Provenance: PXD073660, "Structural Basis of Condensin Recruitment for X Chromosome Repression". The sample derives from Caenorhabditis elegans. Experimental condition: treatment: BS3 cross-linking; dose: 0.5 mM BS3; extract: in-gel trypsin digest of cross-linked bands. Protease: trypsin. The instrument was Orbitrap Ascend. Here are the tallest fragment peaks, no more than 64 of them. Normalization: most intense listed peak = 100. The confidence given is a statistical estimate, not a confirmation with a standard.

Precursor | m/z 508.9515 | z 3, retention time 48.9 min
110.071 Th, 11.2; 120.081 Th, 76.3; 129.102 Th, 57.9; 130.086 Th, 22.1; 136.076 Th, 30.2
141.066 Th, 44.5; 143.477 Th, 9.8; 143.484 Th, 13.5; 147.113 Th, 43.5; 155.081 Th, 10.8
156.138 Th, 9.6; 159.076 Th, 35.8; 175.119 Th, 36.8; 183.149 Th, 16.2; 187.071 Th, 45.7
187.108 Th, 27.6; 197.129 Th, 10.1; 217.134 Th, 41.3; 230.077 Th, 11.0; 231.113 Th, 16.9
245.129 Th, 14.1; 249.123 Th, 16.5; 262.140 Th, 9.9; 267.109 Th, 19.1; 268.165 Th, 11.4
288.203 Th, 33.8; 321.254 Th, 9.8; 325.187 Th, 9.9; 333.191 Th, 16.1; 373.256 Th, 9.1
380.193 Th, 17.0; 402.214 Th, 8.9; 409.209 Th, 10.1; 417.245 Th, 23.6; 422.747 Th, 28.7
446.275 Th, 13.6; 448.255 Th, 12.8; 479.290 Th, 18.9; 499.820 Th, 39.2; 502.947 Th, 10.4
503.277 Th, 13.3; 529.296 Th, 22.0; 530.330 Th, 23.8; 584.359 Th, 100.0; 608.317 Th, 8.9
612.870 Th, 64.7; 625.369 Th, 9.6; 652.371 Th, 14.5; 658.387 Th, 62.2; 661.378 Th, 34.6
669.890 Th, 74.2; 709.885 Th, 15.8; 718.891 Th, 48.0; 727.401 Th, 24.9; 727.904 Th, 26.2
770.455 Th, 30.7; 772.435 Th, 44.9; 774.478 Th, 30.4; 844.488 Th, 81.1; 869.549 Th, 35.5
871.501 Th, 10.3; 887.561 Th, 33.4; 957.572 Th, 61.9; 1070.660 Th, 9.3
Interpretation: ADNGPIIK[+58.0055]QLEIR
Probability: 0.75
Annotated peaks:
m/z 155.081: internal-GP
m/z 159.076: a2
m/z 175.119: y1
m/z 187.071: b2
m/z 230.077: internal-DN
m/z 268.165: internal-GPI
m/z 288.203: y2
m/z 417.245: y3
m/z 422.747: y6^2
m/z 479.290: y7^2
m/z 502.947: parent-18^3
m/z 503.277: parent-17^3
m/z 530.330: y4
m/z 584.359: y9^2
m/z 612.870: y10^2
m/z 658.387: y5
m/z 661.378: y11-17^2
m/z 669.890: y11^2
m/z 718.891: y12-17^2
m/z 727.401: y12^2
m/z 727.904: y12^2 iso1
m/z 844.488: y6
m/z 957.572: y7
m/z 1070.660: y8